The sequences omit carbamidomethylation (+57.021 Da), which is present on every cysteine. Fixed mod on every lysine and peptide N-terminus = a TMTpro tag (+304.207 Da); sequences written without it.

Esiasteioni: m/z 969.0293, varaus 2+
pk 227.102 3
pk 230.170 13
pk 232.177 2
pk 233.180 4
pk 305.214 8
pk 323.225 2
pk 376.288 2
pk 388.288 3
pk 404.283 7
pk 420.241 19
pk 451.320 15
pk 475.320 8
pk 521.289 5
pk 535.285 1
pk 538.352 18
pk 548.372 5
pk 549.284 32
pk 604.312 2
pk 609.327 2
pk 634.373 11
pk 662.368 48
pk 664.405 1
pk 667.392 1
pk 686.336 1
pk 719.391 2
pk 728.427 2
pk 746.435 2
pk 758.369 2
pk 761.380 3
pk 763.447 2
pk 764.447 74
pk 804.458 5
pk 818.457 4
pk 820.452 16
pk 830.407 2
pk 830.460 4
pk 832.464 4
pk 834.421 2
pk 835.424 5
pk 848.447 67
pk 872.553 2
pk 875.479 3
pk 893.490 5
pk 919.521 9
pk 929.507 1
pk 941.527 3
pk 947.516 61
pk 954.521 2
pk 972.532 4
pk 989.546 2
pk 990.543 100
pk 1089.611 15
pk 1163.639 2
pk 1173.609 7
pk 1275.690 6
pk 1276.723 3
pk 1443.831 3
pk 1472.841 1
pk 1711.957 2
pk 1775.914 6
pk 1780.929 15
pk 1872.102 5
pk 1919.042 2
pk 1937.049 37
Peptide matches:
  DEIWVPEPESK | 0.99
Modified residues: only the fixed ones
Theoretical neutral mass: 1936.0439 Da
Mass error: +0.1 ppm
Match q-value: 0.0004
Taxon: Python bivittatus
Observed mass: 1936.044 Da
Residues the ladder does not order: none
Annotation:
- 227.10: internal PE
- 305.21: intact tag
- 420.24: b1
- 451.32: y1
- 521.29: a2
- 538.35: y2
- 549.28: b2
- 634.37: a3
- 662.37: b3
- 667.39: y3
- 746.44: y4-H2O
- 764.45: y4
- 820.45: a4
- 848.45: b4
- 875.48: y5-H2O
- 893.49: y5
- 919.52: a5
- 929.51: b5-H2O
- 947.52: b5
- 972.53: y6-H2O
- 990.54: y6
- 1089.61: y7
- 1173.61: b7
- 1275.69: y8
- 1937.05: p

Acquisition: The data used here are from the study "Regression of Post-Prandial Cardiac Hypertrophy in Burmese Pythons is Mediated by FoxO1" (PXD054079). organism=Python bivittatus. Sample conditions: material: heart ventricle tissue; mixed: pooled feeding timepoints (TMT multiplex). Proteins were subjected to digestion with trypsin. Tandem mass spectra were obtained on Q Exactive HF-X. Fragment m/z values are singly charged equivalents where a charge could be assigned, and as recorded otherwise.